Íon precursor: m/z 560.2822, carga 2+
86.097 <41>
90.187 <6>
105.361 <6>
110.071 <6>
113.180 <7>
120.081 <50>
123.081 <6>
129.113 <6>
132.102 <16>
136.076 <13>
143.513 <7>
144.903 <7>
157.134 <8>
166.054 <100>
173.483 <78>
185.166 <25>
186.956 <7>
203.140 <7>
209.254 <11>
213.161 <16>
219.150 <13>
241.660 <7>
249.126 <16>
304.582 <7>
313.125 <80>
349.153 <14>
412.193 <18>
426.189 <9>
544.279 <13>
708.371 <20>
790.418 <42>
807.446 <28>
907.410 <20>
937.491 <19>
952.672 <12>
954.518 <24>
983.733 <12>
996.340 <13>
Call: VLANYFVFM(+15.99) 99%
Precursor mass error: +2.5 ppm; Share of listed intensity explained: 68%; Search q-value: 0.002; Measured neutral mass: 1118.550 Da
Ion assignments:
- 86.097: imm(L/I)
- 120.081: imm(F)
- 136.076: imm(Y)
- 166.054: y1
- 185.166: a2
- 213.161: b2
- 249.126: y2-CH4SO
- 313.125: y2
- 349.153: internal-ANY
- 412.193: y3
- 544.279: b5-NH3
- 708.371: b6
- 790.418: b7-NH3
- 807.446: b7
- 907.410: y7
- 937.491: b8-NH3
- 954.518: b8

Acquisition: Sample from Homo sapiens. Recorded for this sample: run type: fraction series; strain: SK-N-MC expressing HLA-A*02:01; material: cells; health: Ewing sarcoma; treatment: untreated; extract: HLA class I peptides (bb7.2 immunoprecipitation); fraction: 8. The peptides under study were measured in the absence of a protease digestion step. The experiment used Orbitrap Fusion as its mass spectrometer.